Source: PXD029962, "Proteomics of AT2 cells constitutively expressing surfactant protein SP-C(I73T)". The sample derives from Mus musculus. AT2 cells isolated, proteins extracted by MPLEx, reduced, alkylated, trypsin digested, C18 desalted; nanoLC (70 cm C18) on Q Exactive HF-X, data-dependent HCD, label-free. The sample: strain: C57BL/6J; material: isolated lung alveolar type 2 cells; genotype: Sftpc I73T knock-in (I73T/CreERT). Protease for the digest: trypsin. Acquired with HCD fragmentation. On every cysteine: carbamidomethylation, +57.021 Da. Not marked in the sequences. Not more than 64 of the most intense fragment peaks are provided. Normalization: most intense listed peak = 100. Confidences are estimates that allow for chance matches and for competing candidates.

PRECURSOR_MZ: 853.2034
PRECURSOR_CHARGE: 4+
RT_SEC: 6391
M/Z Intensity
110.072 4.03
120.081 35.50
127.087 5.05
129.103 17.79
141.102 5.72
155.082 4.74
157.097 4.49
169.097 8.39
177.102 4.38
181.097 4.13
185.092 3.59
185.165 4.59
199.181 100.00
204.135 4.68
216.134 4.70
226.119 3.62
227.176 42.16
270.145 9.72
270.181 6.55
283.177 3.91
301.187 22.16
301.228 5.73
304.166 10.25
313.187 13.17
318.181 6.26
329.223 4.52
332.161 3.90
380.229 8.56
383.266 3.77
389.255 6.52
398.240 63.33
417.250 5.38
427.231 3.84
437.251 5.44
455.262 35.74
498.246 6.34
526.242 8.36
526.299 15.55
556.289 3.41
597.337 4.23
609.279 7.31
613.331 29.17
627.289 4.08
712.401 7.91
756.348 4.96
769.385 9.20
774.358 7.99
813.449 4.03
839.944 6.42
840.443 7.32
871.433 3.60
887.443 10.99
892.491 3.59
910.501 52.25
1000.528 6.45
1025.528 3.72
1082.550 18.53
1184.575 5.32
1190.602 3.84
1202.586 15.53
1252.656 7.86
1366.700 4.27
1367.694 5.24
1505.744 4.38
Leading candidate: LIVGFPAYGHTFILSDPSKNGIGDPTVSAGPPGK
Assignment confidence: 90%
Mods: none; Mass error: +3.7 ppm; Share of listed intensity explained: 82%; Bonds covered: 16 of 33; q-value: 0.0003; Organism: Mus musculus; Measured neutral mass: 3408.784 Da
Peak assignments: 204.135 -> y(2) | 301.187 -> y(3) | 398.240 -> y(4) | 455.262 -> y(5) | 526.299 -> y(6) | 613.331 -> y(7) | 712.401 -> y(8) | 813.449 -> y(9) | 910.501 -> y(10) | 1025.528 -> y(11) | 1082.550 -> y(12) | 1252.656 -> y(14) | 1366.700 -> y(15) | 839.944 -> y(18)++ | 227.176 -> b(2) | 383.266 -> b(4) | 129.103 -> y(1)-H2O | 283.177 -> y(3)-H2O | 380.229 -> y(4)-H2O | 892.491 -> y(10)-H2O | 1505.744 -> y(30)-NH3++ | 199.181 -> a(2) | 127.087 -> int GP-CO | 141.102 -> int PA-CO | 155.082 -> int GP | 157.097 -> int VG | 169.097 -> int PA | 185.092 -> int PS | 216.134 -> int SK | 226.119 -> int AGP | 270.181 -> int IVG | 304.166 -> int VGF | 313.187 -> int PSK | 332.161 -> int PAY | 417.250 -> int IVGF | 427.231 -> int PSKN | 526.242 -> int PAYGH | 597.337 -> int PSKNGI | 627.289 -> int PAYGHT | 110.072 -> immonium H | 120.081 -> immonium F | 840.443 -> y(18)++ M+1 | 1367.694 -> y(15) M+1